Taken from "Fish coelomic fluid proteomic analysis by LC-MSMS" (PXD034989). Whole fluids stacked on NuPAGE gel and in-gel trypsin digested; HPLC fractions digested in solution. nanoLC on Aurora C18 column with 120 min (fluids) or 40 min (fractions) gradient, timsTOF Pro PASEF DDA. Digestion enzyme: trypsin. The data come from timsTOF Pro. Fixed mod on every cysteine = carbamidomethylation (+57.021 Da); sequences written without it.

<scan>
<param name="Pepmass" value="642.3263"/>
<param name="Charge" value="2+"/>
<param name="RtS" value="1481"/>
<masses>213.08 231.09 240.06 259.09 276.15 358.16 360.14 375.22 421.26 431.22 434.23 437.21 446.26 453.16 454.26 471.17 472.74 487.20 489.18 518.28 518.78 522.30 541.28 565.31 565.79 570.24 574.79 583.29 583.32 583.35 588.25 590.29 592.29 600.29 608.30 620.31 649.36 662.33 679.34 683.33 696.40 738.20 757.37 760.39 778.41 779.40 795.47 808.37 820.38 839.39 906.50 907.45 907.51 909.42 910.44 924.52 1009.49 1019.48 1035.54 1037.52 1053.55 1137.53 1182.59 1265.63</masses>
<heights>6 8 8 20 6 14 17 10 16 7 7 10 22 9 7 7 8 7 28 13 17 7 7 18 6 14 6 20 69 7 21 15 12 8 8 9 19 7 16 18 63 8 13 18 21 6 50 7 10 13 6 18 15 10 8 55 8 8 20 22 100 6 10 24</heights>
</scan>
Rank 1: TEEEVIHAVEK
Confidence: 99%
PTMs: none | Explained intensity: 63% | Backbone bonds with an ion: 10 of 10 | Neutral mass: 1282.638 Da | Order taken from the database: none
Ion assignments:
| m/z | ion |
|---|---|
| 213.08 | b2-H2O |
| 231.09 | b2 |
| 259.09 | internal EE |
| 276.15 | y2 |
| 358.16 | internal EEV |
| 360.14 | b3 |
| 375.22 | y3 |
| 446.26 | y4 |
| 471.17 | b4-H2O |
| 487.20 | internal EEEV |
| 489.18 | b4 |
| 518.28 | y9-H2O^2 |
| 518.78 | y9-NH3^2 |
| 565.31 | y5-H2O |
| 570.24 | b5-H2O |
| 583.29 | y10-NH3^2 |
| 583.32 | y5 |
| 588.25 | b5 |
| 683.33 | b6-H2O |
| 696.40 | y6 |
| 795.47 | y7 |
| 820.38 | b7-H2O |
| 906.50 | y8-H2O |
| 909.42 | b8 |
| 924.52 | y8 |
| 1035.54 | y9-H2O |
| 1053.55 | y9 |
| 1137.53 | b10 |
| 1182.59 | y10 |